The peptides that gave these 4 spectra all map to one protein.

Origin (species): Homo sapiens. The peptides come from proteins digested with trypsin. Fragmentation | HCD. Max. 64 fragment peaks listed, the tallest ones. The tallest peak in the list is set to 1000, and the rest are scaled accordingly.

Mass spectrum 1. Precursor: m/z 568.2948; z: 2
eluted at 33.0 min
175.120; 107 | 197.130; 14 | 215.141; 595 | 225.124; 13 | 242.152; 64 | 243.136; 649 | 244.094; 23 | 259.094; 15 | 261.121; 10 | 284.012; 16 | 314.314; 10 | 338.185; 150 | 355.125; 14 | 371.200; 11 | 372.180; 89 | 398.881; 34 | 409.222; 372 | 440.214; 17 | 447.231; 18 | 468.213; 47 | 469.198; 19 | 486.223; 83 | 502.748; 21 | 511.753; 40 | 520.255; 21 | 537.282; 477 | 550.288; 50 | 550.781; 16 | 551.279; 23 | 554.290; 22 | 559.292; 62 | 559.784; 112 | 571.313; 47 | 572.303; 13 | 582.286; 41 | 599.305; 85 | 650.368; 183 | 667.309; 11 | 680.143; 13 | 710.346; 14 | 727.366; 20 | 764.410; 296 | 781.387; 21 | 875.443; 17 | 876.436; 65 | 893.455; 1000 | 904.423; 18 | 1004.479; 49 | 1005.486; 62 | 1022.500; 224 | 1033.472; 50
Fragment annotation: {"y1": 175.120, "a2": 215.141, "b2-18": 225.124, "int. LQ": 242.152, "b2": 243.136, "int. EN": 244.094, "int. Q[+0.9840]E": 259.094, "y2": 338.185, "b3": 372.180, "y3": 409.222, "y7(2+)": 447.231, "b4-18": 468.213, "b4-17": 469.198, "b4": 486.223, "y8-18(2+)": 502.748, "y8(2+)": 511.753, "y4-17": 520.255, "y4": 537.282, "parent-18(2+)": 559.292, "parent-17(2+)": 559.784, "a5": 571.313, "b5-17": 582.286, "b5": 599.305, "y5": 650.368, "b6-17": 710.346, "b6": 727.366, "y6": 764.410, "y7-18": 875.443, "y7-17": 876.436, "y7": 893.455, "y8-18": 1004.479, "y8-18 M+1": 1005.486, "y8": 1022.500}
Possible identities:
1) LQ[+0.9840]ENLQAYR, very high, 99%

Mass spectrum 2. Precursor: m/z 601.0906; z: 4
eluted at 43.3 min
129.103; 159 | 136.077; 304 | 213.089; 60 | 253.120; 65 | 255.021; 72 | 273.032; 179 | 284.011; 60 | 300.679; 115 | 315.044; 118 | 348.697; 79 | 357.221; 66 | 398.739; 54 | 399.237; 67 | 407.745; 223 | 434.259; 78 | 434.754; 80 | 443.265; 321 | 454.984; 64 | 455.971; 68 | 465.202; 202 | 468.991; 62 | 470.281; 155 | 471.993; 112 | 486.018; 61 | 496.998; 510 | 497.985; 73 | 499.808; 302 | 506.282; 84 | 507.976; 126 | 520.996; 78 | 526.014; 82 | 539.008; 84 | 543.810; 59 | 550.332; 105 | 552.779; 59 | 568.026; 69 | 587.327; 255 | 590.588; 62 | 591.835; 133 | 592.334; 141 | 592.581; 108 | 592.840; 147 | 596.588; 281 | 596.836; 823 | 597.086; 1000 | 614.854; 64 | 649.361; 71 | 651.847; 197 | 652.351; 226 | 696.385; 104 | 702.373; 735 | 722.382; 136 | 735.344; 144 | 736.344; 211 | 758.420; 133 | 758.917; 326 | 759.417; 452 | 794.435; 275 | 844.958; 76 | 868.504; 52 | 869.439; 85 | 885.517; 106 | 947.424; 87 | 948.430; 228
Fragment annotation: {"y1-18": 129.103, "imm. Y": 136.077, "b5(2+)": 300.679, "y6(2+)": 348.697, "b6(2+)": 357.221, "b7-18(2+)": 398.739, "b7-17(2+)": 399.237, "b7(2+)": 407.745, "b8-18(2+)": 434.259, "b8-17(2+)": 434.754, "b8(2+)": 443.265, "b9(2+)": 499.808, "y13(3+)": 506.282, "y9(2+)": 543.810, "b10(2+)": 550.332, "y10(2+)": 587.327, "parent-18(4+)": 596.588, "parent-17(4+)": 596.836, "parent-17(4+) M+1": 597.086, "b11(2+)": 614.854, "b12-18(2+)": 649.361, "y11(2+)": 651.847, "y11(2+) M+1": 652.351, "y6": 696.385, "y12(2+)": 702.373, "y20(3+)": 758.420, "y13(2+)": 758.917, "y13(2+) M+1": 759.417, "y14(2+)": 794.435, "y15(2+)": 844.958, "b8-17": 868.504, "b8": 885.517}
Possible identities:
1) KIRSDLTALTESYVKHQGLNK, very high, 99%

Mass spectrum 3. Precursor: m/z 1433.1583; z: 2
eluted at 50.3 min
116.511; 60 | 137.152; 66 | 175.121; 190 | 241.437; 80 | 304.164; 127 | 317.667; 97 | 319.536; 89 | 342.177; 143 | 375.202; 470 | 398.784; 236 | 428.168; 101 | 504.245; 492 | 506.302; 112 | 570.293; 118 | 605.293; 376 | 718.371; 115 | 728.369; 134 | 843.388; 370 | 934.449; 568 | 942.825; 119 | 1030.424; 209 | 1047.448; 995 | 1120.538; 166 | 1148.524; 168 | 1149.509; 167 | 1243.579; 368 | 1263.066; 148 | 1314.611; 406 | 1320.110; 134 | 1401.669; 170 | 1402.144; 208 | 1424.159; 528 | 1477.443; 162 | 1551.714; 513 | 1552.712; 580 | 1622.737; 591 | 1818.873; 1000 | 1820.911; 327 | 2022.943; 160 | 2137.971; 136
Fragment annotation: {"y1": 175.121, "y2": 304.164, "b3": 342.177, "y3": 375.202, "y4": 504.245, "b5": 570.293, "y5": 605.293, "y6": 718.371, "b7": 728.369, "b8": 843.388, "y8": 934.449, "b10-17": 1030.424, "b10": 1047.448, "y9": 1120.538, "y21(2+)": 1148.524, "b12": 1243.579, "b13": 1314.611, "b14": 1401.669, "parent-18(2+)": 1424.159, "y13": 1551.714, "y13 M+1": 1552.712, "y14": 1622.737, "y16": 1818.873, "y18": 2022.943, "y19": 2137.971}
Possible identities:
1) NINLDSADGM[+15.9949]PVASTDQWSELTEAER, very high, 99%

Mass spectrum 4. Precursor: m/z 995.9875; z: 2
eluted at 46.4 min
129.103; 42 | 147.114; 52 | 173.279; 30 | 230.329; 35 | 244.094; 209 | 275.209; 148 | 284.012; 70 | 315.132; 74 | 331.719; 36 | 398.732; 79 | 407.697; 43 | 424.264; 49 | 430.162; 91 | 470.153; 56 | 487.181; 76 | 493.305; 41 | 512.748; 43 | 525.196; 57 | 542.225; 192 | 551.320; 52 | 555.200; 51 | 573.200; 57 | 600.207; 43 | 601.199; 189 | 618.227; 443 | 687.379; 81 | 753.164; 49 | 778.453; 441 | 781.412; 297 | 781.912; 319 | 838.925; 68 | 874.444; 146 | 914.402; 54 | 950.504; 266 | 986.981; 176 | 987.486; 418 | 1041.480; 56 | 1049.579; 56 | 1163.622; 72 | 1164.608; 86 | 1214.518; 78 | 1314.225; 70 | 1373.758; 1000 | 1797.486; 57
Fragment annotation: {"y1-18": 129.103, "y1": 147.114, "b2": 244.094, "y2": 275.209, "b3": 315.132, "b4": 430.162, "b5-17": 470.153, "b5": 487.181, "y4": 551.320, "b6-18": 600.207, "b6-17": 601.199, "b6": 618.227, "y13(2+)": 687.379, "y7": 778.453, "y15(2+)": 781.412, "y15(2+) M+1": 781.912, "y16(2+)": 838.925, "y17(2+)": 874.444, "y9": 950.504, "parent-18(2+)": 986.981, "parent-17(2+)": 987.486, "b10": 1041.480, "y10": 1049.579, "y11": 1163.622, "y13": 1373.758}
Possible identities:
1) NEADGMPINVGDGGLFEKK, very high, 99%

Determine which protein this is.
Ciliary neurotrophic factor (CNTF, P26441).

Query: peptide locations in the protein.
KIRSDLTALTESYVKHQGLNK (26-46), NINLDSADGMPVASTDQWSELTEAER (47-72), LQENLQAYR (73-81), NEADGMPINVGDGGLFEKK (137-155).

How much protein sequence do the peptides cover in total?
75 of 200 residues, which is 38%.